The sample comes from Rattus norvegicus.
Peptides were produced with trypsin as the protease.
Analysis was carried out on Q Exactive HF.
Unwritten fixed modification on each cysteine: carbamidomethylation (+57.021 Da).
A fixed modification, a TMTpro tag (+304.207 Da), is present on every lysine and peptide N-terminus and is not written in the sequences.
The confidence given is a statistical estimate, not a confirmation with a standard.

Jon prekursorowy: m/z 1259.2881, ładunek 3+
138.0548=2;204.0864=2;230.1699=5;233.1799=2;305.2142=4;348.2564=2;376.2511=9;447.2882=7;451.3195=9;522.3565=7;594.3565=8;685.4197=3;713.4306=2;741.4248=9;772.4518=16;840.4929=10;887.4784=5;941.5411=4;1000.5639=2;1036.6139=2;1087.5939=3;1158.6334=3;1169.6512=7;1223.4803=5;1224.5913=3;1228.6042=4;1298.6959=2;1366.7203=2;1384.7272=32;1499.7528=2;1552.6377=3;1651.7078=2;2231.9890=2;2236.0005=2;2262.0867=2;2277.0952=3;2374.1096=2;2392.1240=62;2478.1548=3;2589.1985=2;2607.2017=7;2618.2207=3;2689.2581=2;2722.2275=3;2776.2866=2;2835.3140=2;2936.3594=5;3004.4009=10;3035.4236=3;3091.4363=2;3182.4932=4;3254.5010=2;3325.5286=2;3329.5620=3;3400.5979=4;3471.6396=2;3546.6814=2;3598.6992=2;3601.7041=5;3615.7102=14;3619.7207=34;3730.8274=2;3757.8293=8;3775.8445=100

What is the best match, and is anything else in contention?
AAFFVTLDESEQGYREEDPEASIDSYAK 0.99

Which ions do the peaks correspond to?
- 305.21: whole tag
- 348.26: a1
- 376.25: b1
- 447.29: b2
- 451.32: y1
- 522.36: y2
- 594.36: b3
- 685.42: y3
- 713.43: a4
- 741.42: b4
- 772.45: y4
- 840.49: b5
- 887.48: y5
- 941.54: b6
- 1000.56: y6
- 1036.61: b7-18
- 1087.59: y7
- 1158.63: y8
- 1169.65: b8
- 1298.70: b9
- 1366.72: y10-18
- 1384.73: y10
- 1499.75: y11
- 2262.09: y17
- 2277.10: b17
- 2374.11: b18-18
- 2392.12: b18
- 2478.15: y19
- 2589.20: y20-18
- 2607.20: y20
- 2618.22: b20
- 2689.26: b21
- 2722.23: y21
- 2776.29: b22
- 2835.31: y22
- 2936.36: y23
- 3004.40: b24
- 3035.42: y24
- 3091.44: b25
- 3182.49: y25
- 3254.50: b26
- 3325.53: b27
- 3329.56: y26
- 3400.60: y27
- 3775.84: precursor